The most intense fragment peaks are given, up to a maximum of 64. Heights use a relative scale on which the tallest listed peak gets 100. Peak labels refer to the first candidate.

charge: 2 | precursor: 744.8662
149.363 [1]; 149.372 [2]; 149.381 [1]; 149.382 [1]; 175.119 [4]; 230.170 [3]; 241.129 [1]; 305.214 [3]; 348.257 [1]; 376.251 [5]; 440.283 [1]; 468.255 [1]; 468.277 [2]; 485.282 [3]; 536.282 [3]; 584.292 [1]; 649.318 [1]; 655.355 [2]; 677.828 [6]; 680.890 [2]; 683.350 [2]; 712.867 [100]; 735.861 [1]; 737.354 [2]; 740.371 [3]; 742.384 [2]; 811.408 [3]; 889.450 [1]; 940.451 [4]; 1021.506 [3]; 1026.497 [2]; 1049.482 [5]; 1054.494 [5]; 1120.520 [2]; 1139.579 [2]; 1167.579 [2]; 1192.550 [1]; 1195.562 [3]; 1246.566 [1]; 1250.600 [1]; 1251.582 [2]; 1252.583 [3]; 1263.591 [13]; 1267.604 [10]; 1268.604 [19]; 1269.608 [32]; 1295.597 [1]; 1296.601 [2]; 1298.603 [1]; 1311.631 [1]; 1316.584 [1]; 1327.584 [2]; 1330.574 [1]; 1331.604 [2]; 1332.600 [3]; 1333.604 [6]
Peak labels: 712.867: parent-CH4SO++, 1049.482: y9-CH4SO, 1054.494: b7, 376.251: b1, 940.451: b6, 175.119: y1, 305.214: cleaved tag, 811.408: b5, 485.282: y4-CH4SO, 536.282: b2, 740.371: b4, 655.355: a3, 1167.579: b8, 683.350: b3, 742.384: y7-CH4SO, 1296.601: b9-H2O, 1139.579: a8, 1026.497: a7, 889.450: y8-CH4SO, 348.257: a1, 735.861: parent-H2O++
Peptide call: [+304.2071]-AC[+57.0215]FGAENLM[+15.9949]R (highly likely, 90%)
PTMs: a TMTpro tag on the N-terminus, carbamidomethylation on C2 and oxidation on M9; Chemical formula: C56[13C]7H102N16[15N]2O19S2; Calculated monoisotopic mass: 1487.7186 Da; Precursor mass error: -0.5 ppm; Share of listed intensity explained: 53%; Cleavages seen: 9 of 9; Species: Homo sapiens; Measured neutral mass: 1487.718 Da

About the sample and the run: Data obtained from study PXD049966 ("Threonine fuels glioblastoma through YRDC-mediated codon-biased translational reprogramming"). The biological material was derived from Homo sapiens. Sample details: strain: GSC456; material: glioblastoma stem cells; health: glioblastoma; fraction: 04. Proteolysis: trypsin. These are HCD spectra acquired on Orbitrap Fusion Lumos.